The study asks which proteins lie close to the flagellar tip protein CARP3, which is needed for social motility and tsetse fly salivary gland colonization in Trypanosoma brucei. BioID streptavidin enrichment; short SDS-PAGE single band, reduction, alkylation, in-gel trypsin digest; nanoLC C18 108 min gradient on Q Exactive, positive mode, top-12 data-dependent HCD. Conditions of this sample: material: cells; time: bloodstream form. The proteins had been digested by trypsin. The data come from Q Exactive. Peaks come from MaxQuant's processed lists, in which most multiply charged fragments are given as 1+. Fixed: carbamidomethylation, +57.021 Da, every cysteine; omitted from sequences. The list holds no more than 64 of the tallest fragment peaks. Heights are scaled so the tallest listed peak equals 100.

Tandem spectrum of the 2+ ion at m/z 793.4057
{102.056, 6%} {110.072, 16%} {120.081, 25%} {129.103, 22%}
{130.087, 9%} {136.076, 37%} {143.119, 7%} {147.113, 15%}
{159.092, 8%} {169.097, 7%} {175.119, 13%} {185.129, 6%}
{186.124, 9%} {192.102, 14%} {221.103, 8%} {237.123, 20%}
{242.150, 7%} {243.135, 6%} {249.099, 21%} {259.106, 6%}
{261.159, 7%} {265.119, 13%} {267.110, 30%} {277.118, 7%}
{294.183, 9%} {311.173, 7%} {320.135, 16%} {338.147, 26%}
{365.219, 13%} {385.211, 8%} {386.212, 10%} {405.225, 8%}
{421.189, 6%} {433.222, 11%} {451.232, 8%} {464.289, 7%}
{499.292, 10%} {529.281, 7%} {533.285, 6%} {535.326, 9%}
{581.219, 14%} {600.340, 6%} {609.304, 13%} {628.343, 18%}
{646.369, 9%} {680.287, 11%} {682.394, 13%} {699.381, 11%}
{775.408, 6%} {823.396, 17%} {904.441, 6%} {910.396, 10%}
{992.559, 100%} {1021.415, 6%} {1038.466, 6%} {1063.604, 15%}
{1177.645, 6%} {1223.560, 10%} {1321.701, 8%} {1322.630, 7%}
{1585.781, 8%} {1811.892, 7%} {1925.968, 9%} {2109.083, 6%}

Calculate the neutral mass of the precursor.
That works out to 1584.797 Da: (m/z − 1.00728) × 2.

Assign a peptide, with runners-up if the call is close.
* YTGSNAPNVFAVAFK (confident)

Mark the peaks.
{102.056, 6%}[?] {110.072, 16%}[?] {120.081, 25%}[imm F] {129.103, 22%}[y1-18]
{130.087, 9%}[y1-17] {136.076, 37%}[imm Y] {143.119, 7%}[?] {147.113, 15%}[y1]
{159.092, 8%}[?] {169.097, 7%}[?] {175.119, 13%}[?] {185.129, 6%}[?]
{186.124, 9%}[?] {192.102, 14%}[?] {221.103, 8%}[?] {237.123, 20%}[a2]
{242.150, 7%}[int. AVA] {243.135, 6%}[?] {249.099, 21%}[?] {259.106, 6%}[int. GSN]
{261.159, 7%}[?] {265.119, 13%}[b2] {267.110, 30%}[?] {277.118, 7%}[?]
{294.183, 9%}[y2] {311.173, 7%}[int. PNV] {320.135, 16%}[?] {338.147, 26%}[?]
{365.219, 13%}[y3] {385.211, 8%}[?] {386.212, 10%}[?] {405.225, 8%}[?]
{421.189, 6%}[?] {433.222, 11%}[?] {451.232, 8%}[?] {464.289, 7%}[y4]
{499.292, 10%}[?] {529.281, 7%}[int. PNVFA] {533.285, 6%}[?] {535.326, 9%}[y5]
{581.219, 14%}[?] {600.340, 6%}[?] {609.304, 13%}[?] {628.343, 18%}[int. PNVFAV]
{646.369, 9%}[?] {680.287, 11%}[?] {682.394, 13%}[y6] {699.381, 11%}[?]
{775.408, 6%}[?] {823.396, 17%}[?] {904.441, 6%}[?] {910.396, 10%}[?]
{992.559, 100%}[y9] {1021.415, 6%}[?] {1038.466, 6%}[?] {1063.604, 15%}[y10]
{1177.645, 6%}[y11] {1223.560, 10%}[?] {1321.701, 8%}[y13] {1322.630, 7%}[?]
{1585.781, 8%}[?] {1811.892, 7%}[?] {1925.968, 9%}[?] {2109.083, 6%}[?]

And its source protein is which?
non-specific serine/threonine protein kinase (Tb10.70.0970, Q38B11), residues 448 to 462.

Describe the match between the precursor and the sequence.
The error is +2.0 ppm relative to the theoretical m/z of 793.4041.